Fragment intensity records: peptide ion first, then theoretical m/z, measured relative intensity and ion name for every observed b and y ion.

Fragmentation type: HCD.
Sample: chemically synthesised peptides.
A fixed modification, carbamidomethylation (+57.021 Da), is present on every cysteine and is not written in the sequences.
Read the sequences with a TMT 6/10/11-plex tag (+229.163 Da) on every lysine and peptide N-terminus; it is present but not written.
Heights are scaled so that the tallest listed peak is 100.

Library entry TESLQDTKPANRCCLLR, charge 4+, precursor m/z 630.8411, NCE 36
  539.967 | 100.0 (y11+++)
  903.462 | 50.0 (b6+)
  175.119 | 44.4 (y1+)
  547.292 | 33.3 (b3+)
  782.749 | 27.8 (b16+++)
  660.377 | 22.2 (b4+)
  681.387 | 22.2 (b8++)
  745.054 | 16.7 (b15+++)
  460.260 | 11.1 (b2+)
  580.295 | 11.1 (y9++)
  721.348 | 11.1 (y5+)
  730.716 | 11.1 (y16+++)
  866.961 | 11.1 (y12++)
  687.701 | 5.6 (y15+++)
  707.359 | 5.6 (b14+++)
  809.448 | 5.6 (y11++)
  930.990 | 5.6 (y13++)
  1095.570 | 5.6 (y16++)

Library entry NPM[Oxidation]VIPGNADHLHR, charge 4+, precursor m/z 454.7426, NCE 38
  344.213 | 100.0 (b1+)
  588.301 | 46.0 (b3+)
  508.755 | 34.0 (y9++)
  562.321 | 34.0 (y4+)
  175.119 | 29.0 (y1+)
  687.370 | 24.0 (b4+)
  312.178 | 20.0 (y2+)
  460.228 | 14.0 (y8++)
  425.262 | 13.0 (y3+)
  919.449 | 13.0 (y8+)
  677.348 | 11.0 (y5+)
  748.385 | 7.0 (y6+)
  281.664 | 6.0 (y4++)
  441.266 | 6.0 (b2+)
  431.718 | 5.0 (y7++)
  862.428 | 5.0 (y7+)
  374.696 | 3.0 (y6++)
  339.178 | 2.0 (y5++)
  339.506 | 2.0 (y9+++)
  1016.502 | 2.0 (y9+)

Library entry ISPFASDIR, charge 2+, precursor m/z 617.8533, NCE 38
  288.203 | 100.0 (y2+)
  947.504 | 21.0 (b7+)
  175.119 | 17.0 (y1+)
  343.254 | 16.0 (b1+)
  430.286 | 15.0 (b2+)
  892.452 | 6.0 (y8+)
  674.407 | 5.0 (b4+)
  805.420 | 4.0 (y7+)
  745.445 | 3.0 (b5+)
  832.477 | 2.0 (b6+)

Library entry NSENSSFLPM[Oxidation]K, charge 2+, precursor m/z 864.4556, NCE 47
  344.213 | 100.0 (b1+)
  376.276 | 88.0 (y1+)
  560.288 | 61.0 (b3+)
  674.331 | 60.0 (b4+)
  431.245 | 53.0 (b2+)
  848.395 | 51.0 (b6+)
  761.363 | 47.0 (b5+)
  995.463 | 17.0 (b7+)
  620.364 | 4.0 (y3+)
  1108.547 | 4.0 (b8+)

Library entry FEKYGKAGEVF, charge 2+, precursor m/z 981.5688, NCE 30
  849.495 | 100.0 (b9++)
  899.029 | 62.0 (b10++)
  720.945 | 24.0 (b6++)
  756.463 | 23.0 (b7++)
  728.932 | 11.0 (y9++)
  784.974 | 11.0 (b8++)
  506.281 | 10.0 (b2+)
  863.539 | 10.0 (b3+)
  936.535 | 10.0 (y7+)
  793.453 | 8.0 (y10++)
  377.239 | 7.0 (b1+)
  1026.602 | 7.0 (b4+)
  1099.599 | 7.0 (y8+)
  1456.856 | 4.0 (y9+)
  879.514 | 3.0 (y6+)
  1083.624 | 2.0 (b5+)
  1585.899 | 2.0 (y10+)

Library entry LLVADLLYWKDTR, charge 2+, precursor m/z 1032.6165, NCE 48
  343.254 | 100.0 (b1+)
  276.167 | 61.0 (y2+)
  456.338 | 51.0 (b2+)
  741.471 | 39.0 (b5+)
  175.119 | 25.0 (y1+)
  555.407 | 16.0 (b3+)
  854.555 | 7.0 (b6+)
  626.444 | 6.0 (b4+)
  934.531 | 2.0 (y5+)
  967.639 | 2.0 (b7+)
  1323.762 | 2.0 (y8+)
  391.194 | 1.0 (y3+)
  748.451 | 1.0 (y4+)
  1097.594 | 1.0 (y6+)

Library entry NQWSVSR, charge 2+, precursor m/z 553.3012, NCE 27
  175.119 | 100.0 (y1+)
  344.213 | 27.0 (b1+)
  844.451 | 27.0 (b5+)
  931.484 | 25.0 (b6+)
  472.272 | 21.0 (b2+)
  745.383 | 18.0 (b4+)
  262.151 | 12.0 (y2+)
  762.389 | 9.0 (y6+)
  448.251 | 7.0 (y4+)
  361.219 | 4.0 (y3+)

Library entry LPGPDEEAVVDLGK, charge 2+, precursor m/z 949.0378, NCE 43
  343.254 | 100.0 (b1+)
  546.381 | 81.0 (y3+)
  433.297 | 56.0 (y2+)
  661.408 | 38.0 (y4+)
  760.477 | 35.0 (y5+)
  376.276 | 31.0 (y1+)
  859.545 | 15.0 (y6+)
  930.582 | 12.0 (y7+)
  497.328 | 10.0 (b3+)
  709.408 | 9.0 (b5+)
  440.307 | 6.0 (b2+)
  967.493 | 5.0 (b7+)
  1038.531 | 5.0 (b8+)
  1059.625 | 5.0 (y8+)
  1188.667 | 5.0 (y9+)
  1554.821 | 5.0 (y13+)
  1137.599 | 3.0 (b9+)
  838.451 | 2.0 (b6+)
  1351.694 | 2.0 (b11+)
  1400.747 | 2.0 (y11+)
  1457.769 | 2.0 (y12+)
  777.914 | 1.0 (y13++)
  1236.667 | 1.0 (b10+)

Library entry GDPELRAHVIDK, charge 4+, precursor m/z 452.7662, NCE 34
  553.301 | 100.0 (b8++)
  402.219 | 98.0 (b2+)
  491.303 | 93.0 (y2+)
  376.276 | 57.0 (y1+)
  604.387 | 47.0 (y3+)
  449.253 | 22.0 (b6++)
  628.314 | 17.0 (b4+)
  484.772 | 15.0 (b7++)
  602.835 | 12.0 (b9++)
  655.393 | 8.0 (y9++)
  590.872 | 6.0 (y8++)
  703.455 | 6.0 (y4+)
  287.192 | 4.0 (b1+)
  369.203 | 3.0 (b8+++)
  499.271 | 3.0 (b3+)
  469.615 | 2.0 (y10+++)
  659.377 | 2.0 (b10++)
  741.398 | 2.0 (b5+)
  968.536 | 2.0 (b7+)
  534.330 | 1.0 (y7++)
  703.919 | 1.0 (y10++)

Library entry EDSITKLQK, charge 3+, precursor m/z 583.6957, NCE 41
  474.240 | 100.0 (b2+)
  638.424 | 66.0 (y7++)
  376.276 | 65.0 (y1+)
  617.418 | 60.0 (y3+)
  504.334 | 52.0 (y2+)
  561.272 | 50.0 (b3+)
  674.356 | 47.0 (b4+)
  695.937 | 43.0 (y8++)
  566.834 | 41.0 (b6++)
  687.406 | 41.0 (b8++)
  359.213 | 29.0 (b1+)
  775.404 | 26.0 (b5+)
  538.366 | 23.0 (y5++)
  623.376 | 23.0 (b7++)
  487.842 | 17.0 (y4++)
  594.908 | 14.0 (y6++)
  1075.724 | 12.0 (y5+)

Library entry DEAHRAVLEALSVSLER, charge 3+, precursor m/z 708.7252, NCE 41
  175.119 | 100.0 (y1+)
  474.240 | 53.0 (b2+)
  545.277 | 50.0 (b3+)
  625.838 | 45.0 (b9++)
  345.197 | 37.0 (b1+)
  661.357 | 36.0 (b10++)
  682.336 | 24.0 (b4+)
  874.499 | 17.0 (y8+)
  690.378 | 16.0 (y6+)
  1116.626 | 15.0 (y10+)
  419.722 | 14.0 (b5++)
  561.317 | 14.0 (b8++)
  1003.542 | 14.0 (y9+)
  504.278 | 13.0 (y4+)
  341.672 | 12.0 (b4++)
  717.899 | 12.0 (b11++)
  504.775 | 11.0 (b7++)
  761.415 | 10.0 (b12++)
  1286.731 | 10.0 (y12+)
  603.346 | 8.0 (y5+)
  803.462 | 8.0 (y7+)
  455.241 | 7.0 (b6++)
  304.162 | 6.0 (y2+)
  1215.694 | 6.0 (y11+)
  1250.669 | 5.0 (b9+)
  1321.706 | 5.0 (b10+)
  417.246 | 4.0 (y3+)
  890.489 | 3.0 (y16++)

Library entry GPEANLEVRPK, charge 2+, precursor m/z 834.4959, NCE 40
  473.328 | 100.0 (y2+)
  728.498 | 66.0 (y4+)
  287.192 | 47.0 (b1+)
  376.276 | 42.0 (y1+)
  698.367 | 41.0 (b5+)
  940.494 | 39.0 (b7+)
  513.287 | 32.0 (b3+)
  1381.800 | 28.0 (y10+)
  1155.705 | 27.0 (y8+)
  811.451 | 21.0 (b6+)
  584.324 | 18.0 (b4+)
  1039.562 | 16.0 (b8+)
  598.335 | 11.0 (b9++)
  1084.668 | 10.0 (y7+)
  629.430 | 8.0 (y3+)
  970.625 | 8.0 (y6+)
  1284.747 | 8.0 (y9+)
  578.356 | 7.0 (y8++)
  384.244 | 6.0 (b2+)